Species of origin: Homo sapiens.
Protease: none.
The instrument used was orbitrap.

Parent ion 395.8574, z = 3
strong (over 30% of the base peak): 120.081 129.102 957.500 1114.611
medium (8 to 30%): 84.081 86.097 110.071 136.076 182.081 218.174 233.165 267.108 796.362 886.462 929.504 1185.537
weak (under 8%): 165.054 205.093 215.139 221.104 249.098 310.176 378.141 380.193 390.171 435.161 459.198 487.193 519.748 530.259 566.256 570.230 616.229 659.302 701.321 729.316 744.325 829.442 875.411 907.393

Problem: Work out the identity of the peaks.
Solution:
182.081  y1+ +Y
310.176  y2+ +K
530.259  y4+ +GY
659.302  y5+ +E
796.362  y6+ +H
519.748  y8++ +LE
390.171  y6-NH3++
907.393  y7-H2O+
233.165  a2+
249.098  int. EH-H2O
267.108  int. EH
380.193  int. LEH
487.193  int. HEGY
84.081  imm. K-NH3
86.097  imm. L/I
110.071  imm. H
120.081  imm. F
136.076  imm. Y

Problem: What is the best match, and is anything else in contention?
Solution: {"FLEHEGYKY": "99%"}

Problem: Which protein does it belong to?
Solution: Chromodomain-helicase-DNA-binding protein 4 (CHD4, Q14839), residues 1085 to 1093.

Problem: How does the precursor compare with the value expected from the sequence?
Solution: The calculated m/z is 395.8574, so the error is +0.1 ppm.